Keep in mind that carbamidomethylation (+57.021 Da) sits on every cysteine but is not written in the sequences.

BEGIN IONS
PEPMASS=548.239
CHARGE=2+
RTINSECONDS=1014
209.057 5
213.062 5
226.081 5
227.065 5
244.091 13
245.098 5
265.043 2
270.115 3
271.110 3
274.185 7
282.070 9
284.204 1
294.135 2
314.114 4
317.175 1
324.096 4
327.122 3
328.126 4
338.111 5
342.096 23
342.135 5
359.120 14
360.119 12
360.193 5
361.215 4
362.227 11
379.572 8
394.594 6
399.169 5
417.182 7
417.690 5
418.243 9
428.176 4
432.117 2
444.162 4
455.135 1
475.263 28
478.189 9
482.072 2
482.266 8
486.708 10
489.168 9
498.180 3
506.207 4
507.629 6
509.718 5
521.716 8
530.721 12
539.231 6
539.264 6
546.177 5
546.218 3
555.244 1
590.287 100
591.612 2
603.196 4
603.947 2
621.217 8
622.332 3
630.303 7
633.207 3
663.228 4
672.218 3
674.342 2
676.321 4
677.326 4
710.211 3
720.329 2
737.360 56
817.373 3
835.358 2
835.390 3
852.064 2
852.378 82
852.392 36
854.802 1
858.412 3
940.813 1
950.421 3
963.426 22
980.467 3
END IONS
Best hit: DQDFDGGSVR
Probability: 99%
Also possible: nothing close
Molecular formula: C44H66N14O19
Calculated monoisotopic mass: 1094.4629 Da
Backbone bonds with an ion: 7 of 9
Protein: Iron complex outermembrane recepter protein (SAMN05444388_105210, A0A1M5P2F0)
Location: 327-336
Species: Flavobacterium johnsoniae
Precursor neutral mass: 1094.463 Da
Order taken from the database: D1-Q2, V9-R10
Peaks accounted for: {"590.287": "y6+", "852.378": "y8+", "737.360": "y7+", "475.263": "y5+", "342.096": "b3-NH3+", "963.426": "y9-NH3+", "359.120": "b3+", "244.091": "b2+", "489.168": "b4-NH3+", "418.243": "y4+", "621.217": "b5+", "274.185": "y2+", "539.231": "p-H2O++", "226.081": "b2-H2O+", "417.690": "y8-H2O++", "227.065": "b2-NH3+", "603.196": "b5-H2O+", "361.215": "y3+", "720.329": "y7-NH3+", "835.358": "y8-NH3+"}

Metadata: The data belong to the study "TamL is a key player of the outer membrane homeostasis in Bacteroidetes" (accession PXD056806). Material from Flavobacterium johnsoniae was analysed. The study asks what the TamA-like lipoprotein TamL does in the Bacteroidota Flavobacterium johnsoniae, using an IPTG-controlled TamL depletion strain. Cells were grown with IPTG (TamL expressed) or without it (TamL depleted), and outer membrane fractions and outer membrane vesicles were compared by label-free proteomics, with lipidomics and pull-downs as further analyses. Sample details: medium: CYE medium. Proteins were cut into peptides with trypsin. Source instrument: timsTOF Pro.